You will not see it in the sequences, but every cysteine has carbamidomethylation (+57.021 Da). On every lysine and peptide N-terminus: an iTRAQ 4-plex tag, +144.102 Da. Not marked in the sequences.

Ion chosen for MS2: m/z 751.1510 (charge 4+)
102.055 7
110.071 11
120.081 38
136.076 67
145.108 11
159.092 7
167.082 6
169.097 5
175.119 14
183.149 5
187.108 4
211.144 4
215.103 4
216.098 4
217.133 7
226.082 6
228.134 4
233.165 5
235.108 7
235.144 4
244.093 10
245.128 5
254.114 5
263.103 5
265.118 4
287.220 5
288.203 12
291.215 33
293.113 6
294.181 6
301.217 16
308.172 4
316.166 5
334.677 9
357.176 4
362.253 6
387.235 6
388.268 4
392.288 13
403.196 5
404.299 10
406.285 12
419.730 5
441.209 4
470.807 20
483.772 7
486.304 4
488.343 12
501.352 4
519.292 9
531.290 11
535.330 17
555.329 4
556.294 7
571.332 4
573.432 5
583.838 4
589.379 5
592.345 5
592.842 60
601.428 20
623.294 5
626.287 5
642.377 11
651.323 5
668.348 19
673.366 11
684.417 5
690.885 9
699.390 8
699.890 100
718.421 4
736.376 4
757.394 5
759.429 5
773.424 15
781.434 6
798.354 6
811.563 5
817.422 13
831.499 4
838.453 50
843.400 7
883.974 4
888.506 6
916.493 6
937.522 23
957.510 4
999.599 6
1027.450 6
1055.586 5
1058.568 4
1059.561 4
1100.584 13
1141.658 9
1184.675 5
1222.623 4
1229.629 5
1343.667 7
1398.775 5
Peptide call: AKLPLEEDVDFINEYVGLHNELR, probability 99%
PTMs: only the fixed ones
Calculated monoisotopic mass: 3000.5800 Da
Error: -1.7 ppm
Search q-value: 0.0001
From protein: GLIPR1-like protein 2 (Glipr1l2, Q9CQ35)
Cleavage: one end was not made by the enzyme
Order not fixed by the main ion series: A1-K2, P4-L5, N20-E21
Fragment assignments: 102.06 (immonium E); 110.07 (immonium H); 120.08 (immonium F); 136.08 (immonium Y); 145.11 (tag ion); 175.12 (y1+); 183.15 (internal LP-CO); 187.11 (internal DV-CO); 211.14 (internal LP); 215.10 (internal DV); 216.10 (internal NE-CO); 226.08 (internal NE-H2O); 228.13 (internal IN); 235.11 (internal DF-CO); 244.09 (internal NE); 263.10 (internal DF); 265.12 (internal EY-CO); 288.20 (y2+); 293.11 (internal EY); 301.22 (b3++); 308.17 (internal GLH); 334.68 (y5++); 357.18 (internal INE); 406.29 (b5++); 419.73 (y7++); 470.81 (b6++); 488.34 (b2+); 531.29 (y4+); 535.33 (b7++); 573.43 (a3+); 583.84 (b8-H2O++); 592.84 (b8++); 601.43 (b3+); 642.38 (b9++); 651.32 (y5-NH3+); 668.35 (y5+); 690.89 (b10-H2O++); 699.89 (b10++); 773.42 (b11++); 781.43 (y6+); 811.56 (b5+); 838.45 (y7+); 937.52 (y8+); 1100.58 (y9+); 1184.68 (b8+); 1229.63 (y10+); 1343.67 (y11+); 1398.78 (b10+)

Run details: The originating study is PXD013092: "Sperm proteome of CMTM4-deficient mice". Taxon: Mus musculus. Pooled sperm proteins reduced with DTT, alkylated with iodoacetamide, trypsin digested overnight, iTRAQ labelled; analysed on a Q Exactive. Sample details: material: sperm; itraq mix: Cmtm4 knockout and wild type. The peptides come from proteins digested with trypsin. Run on Q Exactive.